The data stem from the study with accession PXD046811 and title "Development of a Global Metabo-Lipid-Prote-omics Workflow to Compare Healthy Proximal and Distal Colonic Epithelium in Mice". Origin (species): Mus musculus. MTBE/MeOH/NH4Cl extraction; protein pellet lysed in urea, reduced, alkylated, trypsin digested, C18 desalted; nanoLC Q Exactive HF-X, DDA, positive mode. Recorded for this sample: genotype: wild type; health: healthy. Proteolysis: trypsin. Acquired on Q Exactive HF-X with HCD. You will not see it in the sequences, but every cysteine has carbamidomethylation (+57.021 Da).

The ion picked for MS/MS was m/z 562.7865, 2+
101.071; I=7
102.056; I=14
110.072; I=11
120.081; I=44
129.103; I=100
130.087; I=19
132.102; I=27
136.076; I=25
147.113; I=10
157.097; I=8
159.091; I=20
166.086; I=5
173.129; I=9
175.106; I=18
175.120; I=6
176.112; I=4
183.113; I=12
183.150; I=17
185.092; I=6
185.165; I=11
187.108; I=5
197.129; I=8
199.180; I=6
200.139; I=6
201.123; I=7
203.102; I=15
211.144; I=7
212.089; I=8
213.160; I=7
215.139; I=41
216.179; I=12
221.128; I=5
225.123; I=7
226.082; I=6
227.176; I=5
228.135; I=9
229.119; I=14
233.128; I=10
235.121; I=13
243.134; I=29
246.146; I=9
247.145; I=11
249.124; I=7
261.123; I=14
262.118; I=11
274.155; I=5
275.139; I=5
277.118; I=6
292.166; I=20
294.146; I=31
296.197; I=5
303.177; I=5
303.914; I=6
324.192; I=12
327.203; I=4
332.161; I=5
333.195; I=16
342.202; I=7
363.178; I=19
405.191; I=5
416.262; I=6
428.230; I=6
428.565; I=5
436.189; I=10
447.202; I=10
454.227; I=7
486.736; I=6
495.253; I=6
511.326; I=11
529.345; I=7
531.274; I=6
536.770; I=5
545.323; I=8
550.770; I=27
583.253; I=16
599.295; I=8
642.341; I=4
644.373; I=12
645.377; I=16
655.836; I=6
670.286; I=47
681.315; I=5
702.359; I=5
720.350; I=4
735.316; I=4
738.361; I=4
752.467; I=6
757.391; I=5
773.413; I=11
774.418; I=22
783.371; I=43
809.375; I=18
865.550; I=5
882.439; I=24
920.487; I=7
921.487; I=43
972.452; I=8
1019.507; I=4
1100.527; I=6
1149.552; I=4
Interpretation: ELVLSFCEK
Est. probability: 99%
Other contenders: none
Modifications: only the fixed ones; Calculated mass: 1123.5583 Da; Error: +0.1 ppm; Cleavages seen: 6 of 8; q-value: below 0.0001; Protein: BRCA2 and CDKN1A-interacting protein (Bccip, Q9CWI3); Protein positions: 149-157; Species: Mus musculus; Observed mass: 1123.558 Da; Order not fixed by the main ion series: E1-L2, C7-E8
Assigned peaks:
102.056,a1
120.081,immonium F
129.103,y1-H2O
130.087,y1-NH3
147.113,y1
215.139,a2
225.123,b2-H2O
243.134,b2
324.192,b3-H2O
342.202,b3
436.189,y3
583.253,y4
670.286,y5
783.371,y6
882.439,y7
Probable second peptide in the scan: TTFEDLIQR/2 at m/z 561.79, with y1 175.120, b2 203.102, y2 303.177, y3 416.262, y4 529.345, y5 644.373, y6 773.413, y7 920.487